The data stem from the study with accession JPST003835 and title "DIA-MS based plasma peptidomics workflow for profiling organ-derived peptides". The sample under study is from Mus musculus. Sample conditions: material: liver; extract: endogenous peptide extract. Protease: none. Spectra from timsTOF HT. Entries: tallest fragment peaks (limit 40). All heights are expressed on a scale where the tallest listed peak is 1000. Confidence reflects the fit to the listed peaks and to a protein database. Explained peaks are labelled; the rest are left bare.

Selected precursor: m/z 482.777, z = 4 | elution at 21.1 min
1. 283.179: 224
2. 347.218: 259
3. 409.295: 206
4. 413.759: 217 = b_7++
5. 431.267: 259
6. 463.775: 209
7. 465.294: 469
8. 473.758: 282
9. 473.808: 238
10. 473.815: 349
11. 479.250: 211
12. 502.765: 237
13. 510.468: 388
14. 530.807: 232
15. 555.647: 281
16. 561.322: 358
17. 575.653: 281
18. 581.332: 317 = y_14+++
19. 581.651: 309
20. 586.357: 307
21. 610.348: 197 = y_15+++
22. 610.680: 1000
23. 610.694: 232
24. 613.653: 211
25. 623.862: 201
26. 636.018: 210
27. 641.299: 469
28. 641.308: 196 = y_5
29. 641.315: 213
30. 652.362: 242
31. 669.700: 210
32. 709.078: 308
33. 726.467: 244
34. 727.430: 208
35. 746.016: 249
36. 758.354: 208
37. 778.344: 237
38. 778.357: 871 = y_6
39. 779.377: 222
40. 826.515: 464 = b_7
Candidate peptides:
1) VSLERKLVPKHGDRFF 90%
Modifications: none; Chemical formula: C89H142N26O22; Explained intensity: 19%; Backbone bonds with an ion: 5 of 15; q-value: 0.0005; Measured neutral mass: 1927.079 Da; Order taken from the database: L3-L7, V8-K10, G12-F16